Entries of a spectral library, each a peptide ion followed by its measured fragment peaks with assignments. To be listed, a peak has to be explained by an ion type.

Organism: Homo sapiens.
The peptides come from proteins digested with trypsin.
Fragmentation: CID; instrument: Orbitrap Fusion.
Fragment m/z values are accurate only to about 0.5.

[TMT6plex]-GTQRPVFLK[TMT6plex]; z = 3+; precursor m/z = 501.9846
[287.31,2.7] [b1]
[336.88,97.6] [b4++]
[376.49,100.0] [y1 or b5-H2O++]
[388.31,10.1] [b2]
[389.46,3.4] [b2 isotope]
[489.41,38.3] [y2]
[496.31,13.7] [precursor-H2O+++]
[516.30,12.4] [b3]
[565.15,60.3] [b8++]
[636.40,41.3] [y3]
[832.38,50.8] [y5]
Certainty: 99%